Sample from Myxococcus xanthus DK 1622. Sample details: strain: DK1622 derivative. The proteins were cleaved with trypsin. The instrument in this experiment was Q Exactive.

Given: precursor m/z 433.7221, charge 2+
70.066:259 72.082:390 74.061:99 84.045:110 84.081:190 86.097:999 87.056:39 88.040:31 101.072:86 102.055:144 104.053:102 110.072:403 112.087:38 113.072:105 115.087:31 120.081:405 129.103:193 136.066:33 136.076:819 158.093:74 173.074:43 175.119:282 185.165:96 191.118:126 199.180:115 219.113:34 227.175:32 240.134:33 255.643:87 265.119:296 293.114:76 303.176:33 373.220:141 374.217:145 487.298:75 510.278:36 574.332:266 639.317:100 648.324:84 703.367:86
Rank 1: YESLGAAR
Match probability: 99%
Calculated mass: 865.4294 Da; Error: +0.3 ppm; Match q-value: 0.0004; Precursor neutral mass: 865.430 Da
Assigned peaks:
70.066 259 n/a
72.082 390 n/a
74.061 99 n/a
84.045 110 immonium E-H2O
84.081 190 n/a
86.097 999 immonium L/I
87.056 39 n/a
88.040 31 n/a
101.072 86 n/a
102.055 144 immonium E
104.053 102 n/a
110.072 403 n/a
112.087 38 immonium R-NH3
113.072 105 n/a
115.087 31 n/a
120.081 405 n/a
129.103 193 n/a
136.066 33 n/a
136.076 819 immonium Y
158.093 74 y1-NH3
173.074 43 n/a
175.119 282 y1
185.165 96 n/a
191.118 126 n/a
199.180 115 n/a
219.113 34 n/a
227.175 32 n/a
240.134 33 n/a
255.643 87 n/a
265.119 296 a2
293.114 76 b2
303.176 33 n/a
373.220 141 n/a
374.217 145 y4
487.298 75 y5
510.278 36 n/a
574.332 266 y6
639.317 100 n/a
648.324 84 n/a
703.367 86 y7